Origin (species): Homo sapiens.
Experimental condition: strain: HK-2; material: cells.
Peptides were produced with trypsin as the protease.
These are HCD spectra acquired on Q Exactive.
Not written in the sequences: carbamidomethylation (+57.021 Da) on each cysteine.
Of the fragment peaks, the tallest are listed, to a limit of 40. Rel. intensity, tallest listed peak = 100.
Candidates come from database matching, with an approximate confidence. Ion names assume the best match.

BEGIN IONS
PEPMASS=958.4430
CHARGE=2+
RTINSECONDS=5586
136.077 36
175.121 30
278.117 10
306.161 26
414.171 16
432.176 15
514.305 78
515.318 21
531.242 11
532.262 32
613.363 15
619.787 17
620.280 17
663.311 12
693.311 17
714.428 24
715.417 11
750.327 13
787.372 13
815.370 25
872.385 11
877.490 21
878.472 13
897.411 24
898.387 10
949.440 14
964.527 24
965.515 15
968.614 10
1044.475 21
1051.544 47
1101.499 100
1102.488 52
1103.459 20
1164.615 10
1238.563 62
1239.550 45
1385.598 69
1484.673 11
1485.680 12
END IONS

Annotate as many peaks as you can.
| m/z | ion |
|---|---|
| 1101.499 | y9 |
| 1385.598 | y11 |
| 1238.563 | y10 |
| 532.262 | y4 |
| 175.121 | y1 |
| 306.161 | y2 |
| 815.370 | b8 |
| 897.411 | y7 |
| 1044.475 | y8 |
| 619.787 | y10^2 |
| 693.311 | y11^2 |
| 414.171 | b5-H2O |
| 432.176 | b5 |
| 949.440 | prec-H2O^2 |
| 750.327 | y6 |
| 1485.680 | y12 M+1 |
| 663.311 | y5 |
| 531.242 | b6 |
| 872.385 | b9 |
| 1484.673 | y12 |

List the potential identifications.
GSESAVFHGFFSMPEMR
P(correct): 99%

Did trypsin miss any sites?
No, none.